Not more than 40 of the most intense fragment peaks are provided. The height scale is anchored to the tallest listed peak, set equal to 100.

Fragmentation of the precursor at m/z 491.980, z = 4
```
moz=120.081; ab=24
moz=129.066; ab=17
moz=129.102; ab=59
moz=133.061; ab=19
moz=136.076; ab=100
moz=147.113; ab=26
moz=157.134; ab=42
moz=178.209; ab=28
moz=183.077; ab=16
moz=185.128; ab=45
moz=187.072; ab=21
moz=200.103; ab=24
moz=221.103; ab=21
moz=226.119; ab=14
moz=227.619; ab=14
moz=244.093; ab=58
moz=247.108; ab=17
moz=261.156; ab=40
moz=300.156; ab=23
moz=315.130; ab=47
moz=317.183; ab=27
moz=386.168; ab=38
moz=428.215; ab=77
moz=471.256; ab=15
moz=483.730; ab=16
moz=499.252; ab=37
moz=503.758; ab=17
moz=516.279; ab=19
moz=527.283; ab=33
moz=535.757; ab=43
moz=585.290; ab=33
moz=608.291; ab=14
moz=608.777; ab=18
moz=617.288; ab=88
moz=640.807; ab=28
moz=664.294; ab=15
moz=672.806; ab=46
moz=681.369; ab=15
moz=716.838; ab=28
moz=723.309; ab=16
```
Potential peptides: none found
Observed mass: 1963.891 Da

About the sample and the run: Source species: Borreliella burgdorferi. Recorded for this sample: run type: fraction series; strain: B31-5A4; extract: total proteome, high pH reversed-phase fractionation; fraction: fraction 9.